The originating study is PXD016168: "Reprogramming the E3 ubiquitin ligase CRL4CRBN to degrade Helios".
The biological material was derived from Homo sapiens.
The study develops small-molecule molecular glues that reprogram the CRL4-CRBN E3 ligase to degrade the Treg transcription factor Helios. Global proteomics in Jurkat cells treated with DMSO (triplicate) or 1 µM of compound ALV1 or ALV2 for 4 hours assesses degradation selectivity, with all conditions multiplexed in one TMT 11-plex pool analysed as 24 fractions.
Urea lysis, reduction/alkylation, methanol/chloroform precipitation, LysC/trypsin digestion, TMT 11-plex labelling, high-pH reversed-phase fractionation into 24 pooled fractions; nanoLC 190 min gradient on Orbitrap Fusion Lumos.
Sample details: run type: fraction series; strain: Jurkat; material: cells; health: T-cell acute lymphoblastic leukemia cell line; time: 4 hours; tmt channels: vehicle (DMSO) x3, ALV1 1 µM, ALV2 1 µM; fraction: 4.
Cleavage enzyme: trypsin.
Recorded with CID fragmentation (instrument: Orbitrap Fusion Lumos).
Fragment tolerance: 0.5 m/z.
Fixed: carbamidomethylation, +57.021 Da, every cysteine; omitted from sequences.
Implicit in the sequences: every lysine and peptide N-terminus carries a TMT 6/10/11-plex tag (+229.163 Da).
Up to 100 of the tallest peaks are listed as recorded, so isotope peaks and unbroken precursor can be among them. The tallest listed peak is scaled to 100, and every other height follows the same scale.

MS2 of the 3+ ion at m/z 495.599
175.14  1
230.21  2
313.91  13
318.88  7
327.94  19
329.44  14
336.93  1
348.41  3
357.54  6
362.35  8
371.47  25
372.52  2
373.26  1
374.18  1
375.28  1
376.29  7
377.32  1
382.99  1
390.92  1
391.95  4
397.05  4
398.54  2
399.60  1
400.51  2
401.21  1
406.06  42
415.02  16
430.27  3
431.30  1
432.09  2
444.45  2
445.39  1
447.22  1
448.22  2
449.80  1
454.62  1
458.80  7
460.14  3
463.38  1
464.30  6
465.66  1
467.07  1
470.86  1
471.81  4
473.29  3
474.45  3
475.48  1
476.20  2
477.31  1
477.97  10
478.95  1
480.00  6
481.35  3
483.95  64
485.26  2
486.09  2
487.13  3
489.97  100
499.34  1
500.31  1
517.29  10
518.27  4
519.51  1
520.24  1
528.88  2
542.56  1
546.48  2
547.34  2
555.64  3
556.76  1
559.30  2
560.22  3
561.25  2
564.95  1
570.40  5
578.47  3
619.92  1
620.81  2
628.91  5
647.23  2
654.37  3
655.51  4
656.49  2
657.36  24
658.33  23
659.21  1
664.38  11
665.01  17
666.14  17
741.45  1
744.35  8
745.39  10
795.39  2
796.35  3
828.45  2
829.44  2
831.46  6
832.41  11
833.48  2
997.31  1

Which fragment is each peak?
560.22 is y4, 657.36 is y5, 329.44 is y5²⁺, 744.35 is y6, 831.46 is y7, 430.27 is b2, 517.29 is b3, 654.37 is b4, 327.94 is b4²⁺, 371.47 is b5²⁺, 415.02 is b6²⁺, 406.06 is b6-H2O²⁺, 489.97 is parent-H2O³⁺, 431.30 is b2 13C, 518.27 is b3 13C

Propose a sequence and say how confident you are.
  SLSHSSPWQAR (99%)

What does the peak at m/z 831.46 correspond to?
The m/z 831.46 peak is y7, meaning the last 7 residues (SSPWQAR), charge 1+.

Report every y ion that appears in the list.
y4, y5, y6 and y7.

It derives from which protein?
1-phosphatidylinositol 3-phosphate 5-kinase (PIKFYVE, Q9Y2I7), residues 1848 to 1858.

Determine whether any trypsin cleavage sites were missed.
No missed sites.